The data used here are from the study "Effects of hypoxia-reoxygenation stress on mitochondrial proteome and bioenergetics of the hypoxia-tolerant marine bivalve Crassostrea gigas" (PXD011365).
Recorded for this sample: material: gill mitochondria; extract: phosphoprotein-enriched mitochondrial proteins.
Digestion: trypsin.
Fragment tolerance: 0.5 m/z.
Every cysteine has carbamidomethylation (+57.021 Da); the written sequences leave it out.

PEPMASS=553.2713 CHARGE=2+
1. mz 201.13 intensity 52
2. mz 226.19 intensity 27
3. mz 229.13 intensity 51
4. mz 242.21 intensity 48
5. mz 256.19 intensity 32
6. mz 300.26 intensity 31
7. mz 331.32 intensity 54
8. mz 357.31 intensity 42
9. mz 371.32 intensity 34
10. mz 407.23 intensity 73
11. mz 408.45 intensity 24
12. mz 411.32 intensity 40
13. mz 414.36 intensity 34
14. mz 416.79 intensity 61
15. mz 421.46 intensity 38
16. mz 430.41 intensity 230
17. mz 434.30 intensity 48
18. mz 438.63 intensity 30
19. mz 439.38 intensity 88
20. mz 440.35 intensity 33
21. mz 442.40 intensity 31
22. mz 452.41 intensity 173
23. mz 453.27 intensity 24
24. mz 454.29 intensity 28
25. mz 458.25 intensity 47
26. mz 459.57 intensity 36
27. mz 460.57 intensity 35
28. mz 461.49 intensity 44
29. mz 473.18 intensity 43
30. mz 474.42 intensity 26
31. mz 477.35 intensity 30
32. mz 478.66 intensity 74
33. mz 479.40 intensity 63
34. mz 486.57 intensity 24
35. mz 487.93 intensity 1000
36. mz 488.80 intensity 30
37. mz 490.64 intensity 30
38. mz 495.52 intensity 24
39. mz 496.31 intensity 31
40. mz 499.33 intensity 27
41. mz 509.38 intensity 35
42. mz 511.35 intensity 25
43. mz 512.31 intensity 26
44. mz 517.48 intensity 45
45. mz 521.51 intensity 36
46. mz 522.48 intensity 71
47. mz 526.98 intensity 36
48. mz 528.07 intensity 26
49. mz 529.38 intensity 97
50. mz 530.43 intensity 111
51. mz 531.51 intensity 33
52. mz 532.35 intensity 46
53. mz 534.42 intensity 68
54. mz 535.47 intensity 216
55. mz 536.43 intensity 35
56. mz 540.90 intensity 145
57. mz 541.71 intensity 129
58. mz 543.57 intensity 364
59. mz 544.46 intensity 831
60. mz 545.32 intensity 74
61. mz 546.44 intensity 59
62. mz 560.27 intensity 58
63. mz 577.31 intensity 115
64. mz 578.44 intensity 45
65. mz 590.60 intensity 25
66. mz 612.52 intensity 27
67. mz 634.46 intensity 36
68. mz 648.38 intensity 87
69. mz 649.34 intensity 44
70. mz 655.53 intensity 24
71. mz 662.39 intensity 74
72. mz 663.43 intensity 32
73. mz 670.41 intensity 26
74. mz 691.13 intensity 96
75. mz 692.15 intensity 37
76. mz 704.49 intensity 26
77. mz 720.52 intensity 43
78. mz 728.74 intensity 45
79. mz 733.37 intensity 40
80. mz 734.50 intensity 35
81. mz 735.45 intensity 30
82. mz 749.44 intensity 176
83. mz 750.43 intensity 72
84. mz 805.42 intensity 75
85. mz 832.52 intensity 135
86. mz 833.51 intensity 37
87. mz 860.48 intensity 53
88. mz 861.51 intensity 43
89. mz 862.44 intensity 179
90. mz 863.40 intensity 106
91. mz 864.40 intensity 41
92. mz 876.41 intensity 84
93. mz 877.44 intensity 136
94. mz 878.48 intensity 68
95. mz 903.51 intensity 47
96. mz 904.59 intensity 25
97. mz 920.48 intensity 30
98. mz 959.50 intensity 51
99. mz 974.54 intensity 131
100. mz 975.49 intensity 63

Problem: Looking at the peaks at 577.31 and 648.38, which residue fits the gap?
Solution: Delta = 71.07; match: alanine (A) (residue mass 71.04).

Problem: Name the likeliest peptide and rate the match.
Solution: MPQTAGLMEK, near certain

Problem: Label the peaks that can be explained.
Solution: y9++ 487.93; parent-H2O++ 544.46; y7 749.44; y8 877.44; y9 974.54; y5 577.31; b5 529.38; y8++ 439.38; y6 648.38; y3 407.23; y7 13C 750.43; y8 13C 878.48; y9 13C 975.49; y5-NH3 560.27; y8-NH3 860.48; a2 201.13; b2 229.13; b9 959.50; b4 458.25; y5 13C 578.44; y6 13C 649.34; b5-H2O 511.35

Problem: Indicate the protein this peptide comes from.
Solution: NCK-interacting protein with SH3 domain (CGI_10018668, K1QU17), residues 377 to 386; the same sequence is also encoded elsewhere (other genes: 1).